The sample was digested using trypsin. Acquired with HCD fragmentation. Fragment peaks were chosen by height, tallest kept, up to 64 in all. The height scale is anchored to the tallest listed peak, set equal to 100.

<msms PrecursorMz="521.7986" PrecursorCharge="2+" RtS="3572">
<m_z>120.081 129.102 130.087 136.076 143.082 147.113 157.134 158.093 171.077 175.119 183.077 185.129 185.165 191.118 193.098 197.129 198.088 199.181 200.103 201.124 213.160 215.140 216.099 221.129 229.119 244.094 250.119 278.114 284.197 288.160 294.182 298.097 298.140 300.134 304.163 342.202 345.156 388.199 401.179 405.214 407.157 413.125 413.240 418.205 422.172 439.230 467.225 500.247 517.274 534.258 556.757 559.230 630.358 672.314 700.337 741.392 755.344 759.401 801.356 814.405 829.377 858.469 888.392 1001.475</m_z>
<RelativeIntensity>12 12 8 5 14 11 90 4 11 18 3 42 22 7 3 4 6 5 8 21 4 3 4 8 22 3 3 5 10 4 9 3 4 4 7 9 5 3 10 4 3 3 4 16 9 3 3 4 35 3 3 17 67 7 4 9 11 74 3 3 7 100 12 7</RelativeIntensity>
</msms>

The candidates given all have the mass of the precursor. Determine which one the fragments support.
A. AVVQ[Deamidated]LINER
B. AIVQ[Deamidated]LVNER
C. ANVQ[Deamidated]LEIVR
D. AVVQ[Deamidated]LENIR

B; AIVQ[Deamidated]LVNER. Number of matched b and y ions: 3 for A, 10 for B, 1 for C and 1 for D.

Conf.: 99%
Ion assignments: a(2) 157.134 | y(1)-NH3 158.093 | y(1) 175.119 | b(2) 185.129 | int(IV-CO) 185.165 | int(VQ[Deamidated]-CO) 201.124 | int(IV) 213.160 | int(NE-CO) 216.099 | int(VQ[Deamidated]) 229.119 | int(NE) 244.094 | b(3) 284.197 | y(2) 304.163 | int(IVQ[Deamidated]) 342.202 | y(3)-NH3 401.179 | b(4) 413.240 | y(3) 418.205 | y(4)-NH3 500.247 | y(4) 517.274 | y(5) 630.358 | y(6)-H2O 741.392 | y(6) 759.401 | y(7) 858.469